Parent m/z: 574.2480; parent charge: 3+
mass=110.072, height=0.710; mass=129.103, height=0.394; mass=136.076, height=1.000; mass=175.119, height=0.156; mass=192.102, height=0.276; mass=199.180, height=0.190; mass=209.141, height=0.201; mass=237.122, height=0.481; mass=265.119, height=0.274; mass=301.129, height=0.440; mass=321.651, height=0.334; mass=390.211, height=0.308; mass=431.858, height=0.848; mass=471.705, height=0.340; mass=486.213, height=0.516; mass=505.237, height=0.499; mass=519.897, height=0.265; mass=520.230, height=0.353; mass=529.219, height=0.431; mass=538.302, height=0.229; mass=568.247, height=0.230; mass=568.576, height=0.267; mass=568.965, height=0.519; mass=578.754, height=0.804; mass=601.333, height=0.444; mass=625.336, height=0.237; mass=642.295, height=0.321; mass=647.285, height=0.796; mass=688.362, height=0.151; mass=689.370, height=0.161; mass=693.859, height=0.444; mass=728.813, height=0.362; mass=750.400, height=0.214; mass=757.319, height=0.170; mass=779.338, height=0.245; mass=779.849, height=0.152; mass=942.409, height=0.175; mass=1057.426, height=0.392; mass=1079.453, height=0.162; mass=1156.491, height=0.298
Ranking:
1. YTYHVDANDHDQSR (prob. 99%)
Mods: none; Molecular formula: C72H101N23O27; Theoretical neutral mass: 1719.7237 Da; Precursor mass error: -0.9 ppm; Intensity explained: 76%; From protein: Semenogelin-1 (SEMG1, P04279); Protein positions: 67-80; Protein's organism: Homo sapiens; Termini: one end was not made by the enzyme; Residues the ladder does not order: A7-N8, Q12-S13
Ion assignments: 110.072: imm H, 136.076: imm Y, 175.119: y1, 237.122: a2, 265.119: b2, 301.129: int. YH, 321.651: y5²⁺, 390.211: y3, 431.858: y11³⁺, 471.705: y8²⁺, 486.213: y12³⁺, 505.237: y4, 519.897: y13³⁺, 520.230: y13³⁺ isotope, 529.219: y9²⁺, 568.247: parent-H2O³⁺, 568.576: parent-NH3³⁺, 578.754: y10²⁺, 642.295: y5, 647.285: y11²⁺, 728.813: y12²⁺, 757.319: y6, 779.338: b6, 942.409: y8, 1057.426: y9, 1079.453: b9, 1156.491: y10

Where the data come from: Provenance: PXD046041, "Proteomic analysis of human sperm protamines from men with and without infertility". Species of origin: Homo sapiens. Conditions of this sample: material: sperm; extract: acid-extracted protamines, gel bands of protamine 1 and 2. The digestion used trypsin. MS/MS acquired on Orbitrap Fusion Lumos.